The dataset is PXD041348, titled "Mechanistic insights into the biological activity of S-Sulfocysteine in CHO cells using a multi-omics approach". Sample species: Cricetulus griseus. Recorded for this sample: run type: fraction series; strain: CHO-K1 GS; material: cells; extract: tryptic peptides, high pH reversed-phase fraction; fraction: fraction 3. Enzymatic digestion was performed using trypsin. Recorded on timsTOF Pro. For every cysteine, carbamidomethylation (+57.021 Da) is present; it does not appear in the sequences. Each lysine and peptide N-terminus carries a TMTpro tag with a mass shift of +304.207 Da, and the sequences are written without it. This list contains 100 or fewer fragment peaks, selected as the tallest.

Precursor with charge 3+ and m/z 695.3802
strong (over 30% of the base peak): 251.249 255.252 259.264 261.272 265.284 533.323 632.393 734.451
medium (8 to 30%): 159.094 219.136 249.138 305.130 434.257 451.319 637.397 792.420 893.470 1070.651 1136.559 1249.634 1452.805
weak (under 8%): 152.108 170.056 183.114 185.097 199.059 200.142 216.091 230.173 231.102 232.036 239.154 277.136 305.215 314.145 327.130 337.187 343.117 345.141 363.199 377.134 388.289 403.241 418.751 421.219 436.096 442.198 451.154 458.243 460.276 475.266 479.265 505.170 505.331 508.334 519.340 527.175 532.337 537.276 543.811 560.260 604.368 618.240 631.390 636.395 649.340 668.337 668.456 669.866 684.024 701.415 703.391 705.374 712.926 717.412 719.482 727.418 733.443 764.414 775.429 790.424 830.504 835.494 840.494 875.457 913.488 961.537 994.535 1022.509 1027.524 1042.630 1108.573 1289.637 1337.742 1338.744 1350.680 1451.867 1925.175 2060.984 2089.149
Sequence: EVVCTENLTPWK
Confidence: confident, 99%
Mods: only the fixed ones
Elemental formula: C81[13C]14H152N18[15N]4O27S
Calculated monoisotopic mass: 2083.1269 Da
Error: -3.9 ppm
Bond coverage: 11 of 11
Precursor neutral mass: 2083.119 Da
Peak labels:
* 451.319 = y1
* 637.397 = y2
* 734.451 = y3
* 835.494 = y4
* 434.257 = b1
* 533.323 = b2
* 632.393 = b3
* 792.420 = b4
* 893.470 = b5
* 1022.509 = b6
* 1136.559 = b7
* 1249.634 = b8
* 1350.680 = b9
* 875.457 = b5-H2O
* 505.331 = a2
* 327.130 = int. TEN-H2O
* 345.141 = int. TEN
* 505.170 = int. CTEN
* 159.094 = W immonium
* 305.215 = whole tag